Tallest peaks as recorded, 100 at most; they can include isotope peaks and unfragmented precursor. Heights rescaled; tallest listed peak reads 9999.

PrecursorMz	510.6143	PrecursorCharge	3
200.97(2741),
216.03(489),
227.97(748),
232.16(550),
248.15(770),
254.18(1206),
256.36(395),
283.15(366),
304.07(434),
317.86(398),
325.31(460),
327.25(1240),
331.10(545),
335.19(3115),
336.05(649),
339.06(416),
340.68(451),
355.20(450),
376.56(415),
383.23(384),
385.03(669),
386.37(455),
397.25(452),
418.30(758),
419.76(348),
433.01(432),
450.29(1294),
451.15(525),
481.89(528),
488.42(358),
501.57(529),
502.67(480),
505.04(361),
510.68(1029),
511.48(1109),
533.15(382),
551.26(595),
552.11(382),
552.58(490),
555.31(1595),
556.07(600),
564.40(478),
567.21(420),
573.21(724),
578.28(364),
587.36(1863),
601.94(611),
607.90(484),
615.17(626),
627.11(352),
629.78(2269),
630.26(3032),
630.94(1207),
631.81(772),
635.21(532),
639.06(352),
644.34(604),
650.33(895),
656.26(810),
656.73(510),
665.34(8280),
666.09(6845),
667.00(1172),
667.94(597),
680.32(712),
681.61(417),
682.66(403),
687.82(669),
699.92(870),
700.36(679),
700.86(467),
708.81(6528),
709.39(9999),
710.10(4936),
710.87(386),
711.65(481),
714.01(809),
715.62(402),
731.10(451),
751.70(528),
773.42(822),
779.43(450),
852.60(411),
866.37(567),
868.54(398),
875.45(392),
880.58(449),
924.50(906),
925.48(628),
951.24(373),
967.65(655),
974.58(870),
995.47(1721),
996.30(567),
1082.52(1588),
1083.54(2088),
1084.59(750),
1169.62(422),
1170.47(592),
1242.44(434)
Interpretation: LSAGARPNLVTDSTK
Reliability: high
PTMs: none | Monoisotopic mass: 1528.8209 Da | Error: +0.1 ppm | Backbone bonds with an ion: 10 of 14 | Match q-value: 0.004 | Order taken from the database: G4-R6, N8-L9, T14-K15
Peak assignments: b2 or b5²⁺ 200.97; y2 248.15; b3-H2O 254.18; b7²⁺ 327.25; y3 335.19; y4 450.29; y4 M+1 451.15; y5 551.26; y12²⁺ 630.26; y6 650.33; y13-H2O²⁺ 656.26; y13²⁺ 665.34; y14-H2O²⁺ 699.92; y14²⁺ 708.81; b9 880.58; y9 974.58

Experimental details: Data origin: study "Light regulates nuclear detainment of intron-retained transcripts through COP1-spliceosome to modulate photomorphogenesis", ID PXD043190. Organism of origin: Arabidopsis thaliana. The sample: genotype: DCS5 overexpression (YFP tag); treatment: immunoprecipitation bait DCS5 (YFP tag). The digesting enzyme was trypsin. Note that the data were acquired on Orbitrap Fusion with HCD fragmentation. Low-resolution MS/MS; allow 0.5 m/z on fragment masses.